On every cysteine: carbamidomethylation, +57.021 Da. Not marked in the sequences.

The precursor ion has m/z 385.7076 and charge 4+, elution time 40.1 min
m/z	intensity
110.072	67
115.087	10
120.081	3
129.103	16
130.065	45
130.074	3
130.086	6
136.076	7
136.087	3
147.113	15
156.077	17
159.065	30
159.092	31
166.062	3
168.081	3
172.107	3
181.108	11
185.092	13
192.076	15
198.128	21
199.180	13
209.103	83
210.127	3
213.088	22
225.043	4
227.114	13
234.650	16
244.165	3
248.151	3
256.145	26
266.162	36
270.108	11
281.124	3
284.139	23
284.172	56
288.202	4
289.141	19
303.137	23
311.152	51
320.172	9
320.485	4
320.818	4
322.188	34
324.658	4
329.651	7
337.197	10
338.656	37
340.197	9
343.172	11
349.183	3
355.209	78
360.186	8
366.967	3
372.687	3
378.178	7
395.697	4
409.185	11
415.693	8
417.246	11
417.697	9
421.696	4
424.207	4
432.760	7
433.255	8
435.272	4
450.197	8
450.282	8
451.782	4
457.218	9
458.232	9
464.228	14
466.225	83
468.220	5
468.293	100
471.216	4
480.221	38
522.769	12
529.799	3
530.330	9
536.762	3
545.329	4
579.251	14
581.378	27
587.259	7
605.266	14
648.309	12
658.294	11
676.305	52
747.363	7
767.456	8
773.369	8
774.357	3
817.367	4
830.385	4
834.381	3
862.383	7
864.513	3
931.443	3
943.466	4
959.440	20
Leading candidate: PN(+0.98)GPTHAPWLLAHK
Estimated confidence: secure
Mods: deamidation on N2
Molecular formula: C72H106N20O18
Calculated mass: 1538.7994 Da
Precursor error: +1.2 ppm
Intensity explained: 61%
Bonds covered: 10 of 13
Observed mass: 1538.801 Da
Explained peaks: y1 at 147.113 | y2 at 284.172 | y3 at 355.209 | y4 at 468.293 | y4++ at 234.650 | y5 at 581.378 | y6 at 767.456 | y7 at 864.513 | y7++ at 432.760 | b2 at 213.088 | b3 at 270.108 | b6 at 605.266 | b6++ at 303.137 | b7 at 676.305 | b7++ at 338.656 | b9 at 959.440 | b9++ at 480.221 | b10++ at 536.762 | y1-H2O at 129.103 | y1-NH3 at 130.086 | y2-H2O at 266.162 | y3-H2O at 337.197 | y4-H2O at 450.282 | b5-H2O at 450.197 | b6-H2O at 587.259 | b7-H2O at 658.294 | b7-H2O++ at 329.651 | b8-H2O++ at 378.178 | b9-H2O++ at 471.216 | a2 at 185.092 | a7 at 648.309 | a9 at 931.443 | internal-HA-CO at 181.108 | internal-HA at 209.103 | internal-PW-CO at 256.145 | internal-PW at 284.139 | internal-LAH at 322.188 | internal-LLAH at 435.272 | immonium H at 110.072 | immonium W at 159.092

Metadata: Sampled organism(s): Homo sapiens. Fragmented by HCD.